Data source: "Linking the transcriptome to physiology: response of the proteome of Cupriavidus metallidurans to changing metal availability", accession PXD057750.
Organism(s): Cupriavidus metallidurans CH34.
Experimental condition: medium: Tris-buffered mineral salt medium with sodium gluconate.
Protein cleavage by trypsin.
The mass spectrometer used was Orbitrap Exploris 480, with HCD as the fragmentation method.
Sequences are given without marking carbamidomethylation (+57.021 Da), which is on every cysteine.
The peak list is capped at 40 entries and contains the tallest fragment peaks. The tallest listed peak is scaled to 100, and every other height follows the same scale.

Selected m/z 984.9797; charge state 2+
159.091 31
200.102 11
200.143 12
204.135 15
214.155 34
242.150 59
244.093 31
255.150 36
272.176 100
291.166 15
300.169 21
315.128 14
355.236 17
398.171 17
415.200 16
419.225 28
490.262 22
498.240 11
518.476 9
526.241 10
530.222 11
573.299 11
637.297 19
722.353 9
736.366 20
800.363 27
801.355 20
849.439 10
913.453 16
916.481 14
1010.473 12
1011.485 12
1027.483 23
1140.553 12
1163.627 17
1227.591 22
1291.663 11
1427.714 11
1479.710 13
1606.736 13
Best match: WIDQAQSLNIYM[+15.9949]AGASGK
Certainty: firm
Modifications: oxidation on M12; Chemical formula: C86H133N23O28S; Calculated monoisotopic mass: 1967.9411 Da; Mass error: +1.9 ppm; Intensity explained: 62%; Backbone bonds with an ion: 12 of 17; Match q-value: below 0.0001; Residues the ladder does not order: W1-I2, Q4-Q6, G14-A15, G17-K18
Fragment matches:
- 159.09: W immonium
- 200.10: int QA
- 204.14: y2
- 244.09: int DQ
- 272.18: a2
- 291.17: y3
- 300.17: b2
- 315.13: int DQA
- 415.20: b3
- 419.23: y5
- 490.26: y6
- 573.30: y7-CH4SO
- 637.30: y7
- 736.37: y8-CH4SO
- 800.36: y8
- 913.45: y9
- 1010.47: y10-NH3
- 1011.49: y10-NH3 13C
- 1027.48: y10
- 1140.55: y11
- 1227.59: y12
- 1291.66: y13-CH4SO
- 1479.71: b12